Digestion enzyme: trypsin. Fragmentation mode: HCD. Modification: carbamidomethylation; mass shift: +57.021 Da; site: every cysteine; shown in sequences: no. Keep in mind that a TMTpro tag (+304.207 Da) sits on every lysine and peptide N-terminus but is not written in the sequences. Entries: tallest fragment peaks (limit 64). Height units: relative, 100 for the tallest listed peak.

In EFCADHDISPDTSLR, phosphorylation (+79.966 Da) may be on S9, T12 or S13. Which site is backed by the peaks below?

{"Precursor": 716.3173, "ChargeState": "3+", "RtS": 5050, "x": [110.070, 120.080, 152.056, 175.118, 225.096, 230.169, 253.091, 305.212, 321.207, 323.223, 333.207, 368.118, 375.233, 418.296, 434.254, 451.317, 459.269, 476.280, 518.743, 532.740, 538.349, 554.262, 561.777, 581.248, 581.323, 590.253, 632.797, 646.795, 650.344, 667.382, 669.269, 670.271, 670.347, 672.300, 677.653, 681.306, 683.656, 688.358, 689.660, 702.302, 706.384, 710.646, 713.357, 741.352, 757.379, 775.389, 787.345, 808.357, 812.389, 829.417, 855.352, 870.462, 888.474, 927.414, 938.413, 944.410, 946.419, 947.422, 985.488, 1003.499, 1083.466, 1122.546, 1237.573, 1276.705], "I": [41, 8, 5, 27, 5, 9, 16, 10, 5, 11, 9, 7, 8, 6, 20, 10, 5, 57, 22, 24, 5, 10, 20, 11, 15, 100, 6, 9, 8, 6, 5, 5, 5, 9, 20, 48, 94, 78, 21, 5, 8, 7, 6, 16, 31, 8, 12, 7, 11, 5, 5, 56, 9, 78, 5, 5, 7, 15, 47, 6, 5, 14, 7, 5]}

The site of modification is S9; the peptide is EFCADHDIS(+79.97)PDTSLR. A fit to y4 at 476.280 and y6 at 688.358 is obtained with S9 and not with T12. With the modification on S9 there is a fit to y3 at 375.233, y4 at 476.280 and y6 at 688.358; with it on S13 there is not.

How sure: almost certain, 99%
Peak annotations:
  175.118 y1
  375.233 y3
  476.280 y4
  688.358 y6
  855.352 y7
  1083.466 y9
  434.254 b1
  581.323 b2
  741.352 b3
  812.389 b4
  927.414 b5
  532.740 b6^2
  590.253 b7^2
  646.795 b8^2
  670.347 y6-H2O
  757.379 y7-H3PO4
  870.462 y8-H3PO4
  985.488 y9-H3PO4
  1122.546 y10-H3PO4
  561.777 y10-H3PO4^2
  1237.573 y11-H3PO4
  808.357 y14-H3PO4^2
  581.248 b7-H2O^2
  681.306 b9-H3PO4^2
  787.345 b11-H3PO4^2
  713.357 a3
  683.656 precursor-H3PO4^3
  710.646 precursor-NH3^3
  225.096 internal-DH-CO
  253.091 internal-DH
  368.118 internal-DHD
  110.070 imm. H
  120.080 imm. F
  305.212 whole tag